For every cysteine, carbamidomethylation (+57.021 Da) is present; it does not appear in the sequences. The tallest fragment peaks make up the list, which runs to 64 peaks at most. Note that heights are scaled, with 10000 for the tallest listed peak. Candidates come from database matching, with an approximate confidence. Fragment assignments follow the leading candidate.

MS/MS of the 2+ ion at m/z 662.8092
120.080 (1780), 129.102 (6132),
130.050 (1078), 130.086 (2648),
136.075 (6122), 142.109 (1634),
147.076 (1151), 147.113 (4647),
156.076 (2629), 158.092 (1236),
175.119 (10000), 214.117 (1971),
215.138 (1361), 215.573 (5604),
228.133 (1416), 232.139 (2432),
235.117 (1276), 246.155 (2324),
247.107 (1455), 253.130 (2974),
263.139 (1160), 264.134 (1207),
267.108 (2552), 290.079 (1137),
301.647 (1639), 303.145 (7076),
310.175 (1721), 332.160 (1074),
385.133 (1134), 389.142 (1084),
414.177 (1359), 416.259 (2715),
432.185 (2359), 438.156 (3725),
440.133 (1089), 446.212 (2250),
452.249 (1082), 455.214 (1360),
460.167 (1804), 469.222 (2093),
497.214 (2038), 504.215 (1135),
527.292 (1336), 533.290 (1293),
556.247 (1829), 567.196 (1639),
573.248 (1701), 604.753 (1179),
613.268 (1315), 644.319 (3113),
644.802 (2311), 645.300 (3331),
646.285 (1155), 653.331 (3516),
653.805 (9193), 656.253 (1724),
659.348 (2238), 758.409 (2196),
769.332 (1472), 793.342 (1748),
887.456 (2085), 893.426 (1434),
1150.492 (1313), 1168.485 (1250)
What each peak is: 158.09 -> y1-NH3; 175.12 -> y1; 214.12 -> b2; 232.14 -> y2; 416.26 -> y4; 438.16 -> b4; 504.22 -> y10-NH3^2; 527.29 -> y5-H2O; 556.25 -> y11^2; 567.20 -> b5; 604.75 -> y12-NH3^2; 613.27 -> y12^2; 653.81 -> parent-H2O^2; 659.35 -> y7; 758.41 -> y8; 887.46 -> y9; 1150.49 -> b12
Suggested sequence: VNSDEVGGEALGR and a sodium ion in place of a proton (+21.982 Da), position not fixed by the fragments
Probability correct: 0.90

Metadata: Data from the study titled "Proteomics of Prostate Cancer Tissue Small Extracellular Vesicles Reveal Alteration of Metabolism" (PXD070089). The sample material stems from Mus musculus. The sample: material: prostate tissue small extracellular vesicles; extract: ultracentrifugation with iodixanol density cushion. The digestion used trypsin. These are HCD spectra acquired on Q Exactive HF.